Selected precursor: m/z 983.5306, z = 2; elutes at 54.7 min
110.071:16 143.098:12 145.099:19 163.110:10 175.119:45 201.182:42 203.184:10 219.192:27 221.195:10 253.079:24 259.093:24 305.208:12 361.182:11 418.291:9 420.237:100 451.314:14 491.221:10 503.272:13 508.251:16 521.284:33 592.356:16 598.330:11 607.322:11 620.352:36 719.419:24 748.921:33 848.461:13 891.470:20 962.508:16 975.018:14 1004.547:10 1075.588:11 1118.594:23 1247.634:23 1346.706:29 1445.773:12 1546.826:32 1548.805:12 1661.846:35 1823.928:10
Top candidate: (itraq8)-DTVVENLGQVVFGER (0.99)
Mods: an iTRAQ 8-plex tag on the N-terminus
Theoretical neutral mass: 1965.0474 Da
Precursor error: -0.4 ppm
Matched intensity: 61%
Backbone bonds with an ion: 11 of 14
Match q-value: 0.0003
Protein match: Transmembrane 9 superfamily member (C7M84_013573, A0A423SVY9)
Peak labels: 175.119 y1 | 361.182 y3 | 508.251 y4 | 607.322 y5 | 891.470 y8 | 1004.547 y9 | 1118.594 y10 | 1247.634 y11 | 1346.706 y12 | 1445.773 y13 | 1546.826 y14 | 420.237 b1 | 521.284 b2 | 620.352 b3 | 719.419 b4 | 848.461 b5 | 962.508 b6 | 1075.588 b7 | 491.221 y4-NH3 | 503.272 b2-H2O | 592.356 a3 | 975.018 prec-NH3++

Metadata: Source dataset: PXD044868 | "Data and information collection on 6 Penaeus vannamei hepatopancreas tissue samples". The material is from Penaeus vannamei. Sample details: material: hepatopancreas; treatment: white spot syndrome virus infection; time: 12 h post infection. The peptides come from proteins digested with trypsin. Instrument | Q Exactive HF.